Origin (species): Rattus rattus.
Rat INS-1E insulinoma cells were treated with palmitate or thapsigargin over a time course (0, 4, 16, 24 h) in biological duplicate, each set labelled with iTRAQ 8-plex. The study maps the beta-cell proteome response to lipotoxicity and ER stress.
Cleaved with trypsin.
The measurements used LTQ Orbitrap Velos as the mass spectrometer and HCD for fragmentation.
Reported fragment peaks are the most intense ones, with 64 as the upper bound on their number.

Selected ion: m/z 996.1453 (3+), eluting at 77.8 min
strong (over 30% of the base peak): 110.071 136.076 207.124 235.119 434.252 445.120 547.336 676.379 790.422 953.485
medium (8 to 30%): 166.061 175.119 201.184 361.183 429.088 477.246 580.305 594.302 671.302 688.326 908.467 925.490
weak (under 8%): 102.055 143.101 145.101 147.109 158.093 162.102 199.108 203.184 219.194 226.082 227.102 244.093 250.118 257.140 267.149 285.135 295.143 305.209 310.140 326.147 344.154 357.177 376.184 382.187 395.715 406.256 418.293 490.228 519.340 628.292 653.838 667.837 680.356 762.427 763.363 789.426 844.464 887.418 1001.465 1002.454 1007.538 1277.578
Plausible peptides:
1. (+304.21)-EIENYPHFFLDFENAQPTEGER: very strong, 99%
Elemental formula: C128[13C]7H192N33[15N]O43; Precursor mass error: +1.8 ppm; Share of listed intensity explained: 76%; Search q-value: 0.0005; Source protein: CYFIP related Rac1 interactor A (Cyria, A6HAQ2); Precursor neutral mass: 2985.414 Da; Order not fixed by the main ion series: P6-H7, F9-D11, F12-E13, A15-Q16, P17-T18, G20-E21
Ions assigned:
Imm-E: 102.055
Imm-H: 110.071
Imm-Y: 136.076
y1-NH3: 158.093
y1: 175.119
int(PT): 199.108
int(PH-CO): 207.124
int(EN-H2O): 226.082
int(PH): 235.119
int(EN): 244.093
int(HF-CO): 257.140
int(FF-CO): 267.149
int(HF): 285.135
int(FF): 295.143
tag ion: 305.209
y3-NH3: 344.154
int(IEN): 357.177
y3: 361.183
int(FLD): 376.184
int(PHF): 382.187
a1: 406.256
b1: 434.252
y4: 490.228
a2: 519.340
b2: 547.336
b7^2+: 594.302
b8^2+: 667.837
y6-NH3: 671.302
b3: 676.379
y6: 688.326
a4: 762.427
b4: 790.422
y8: 887.418
a5: 925.490
b5: 953.485
y9: 1001.465
y9 M+1: 1002.454
y11: 1277.578